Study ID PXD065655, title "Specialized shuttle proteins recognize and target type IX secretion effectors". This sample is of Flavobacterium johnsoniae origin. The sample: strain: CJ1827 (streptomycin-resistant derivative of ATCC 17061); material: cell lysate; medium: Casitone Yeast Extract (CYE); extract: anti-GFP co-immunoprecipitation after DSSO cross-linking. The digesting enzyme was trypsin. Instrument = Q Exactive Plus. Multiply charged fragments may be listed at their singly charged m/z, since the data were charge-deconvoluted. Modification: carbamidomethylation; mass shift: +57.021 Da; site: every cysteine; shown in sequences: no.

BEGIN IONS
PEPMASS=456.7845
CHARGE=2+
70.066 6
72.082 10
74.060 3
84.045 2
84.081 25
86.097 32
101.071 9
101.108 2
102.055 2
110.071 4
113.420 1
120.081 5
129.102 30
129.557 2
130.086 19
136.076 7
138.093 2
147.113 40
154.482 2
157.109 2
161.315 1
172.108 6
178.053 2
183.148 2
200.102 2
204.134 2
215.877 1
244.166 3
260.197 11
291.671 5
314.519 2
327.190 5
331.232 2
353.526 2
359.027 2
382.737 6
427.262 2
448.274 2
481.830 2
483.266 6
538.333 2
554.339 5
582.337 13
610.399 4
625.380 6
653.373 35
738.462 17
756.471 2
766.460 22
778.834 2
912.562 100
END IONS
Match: RPTQVALK [probable]
Mods: none; Calculated mass: 911.5553 Da; Mass error: -0.9 ppm; Bonds covered: 5 of 7; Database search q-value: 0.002; Precursor neutral mass: 911.554 Da; Cleavage: one end was not made by the enzyme; Residues the ladder does not order: P2-Q4
What each peak is:
ion	m/z
P immonium	70.07
V immonium	72.08
T immonium	74.06
Q-NH3 immonium	84.05
K-NH3 immonium	84.08
L/I immonium	86.10
Q immonium	101.07
K immonium	101.11
y1-H2O	129.10
y1-NH3	130.09
y1	147.11
y2	260.20
b5++	291.67
b6++	327.19
y3	331.23
precursor-NH3++	448.27
b4	483.27
a5	554.34
b5	582.34
a6	625.38
b6	653.37
a7	738.46
y7	756.47
b7	766.46
precursor	912.56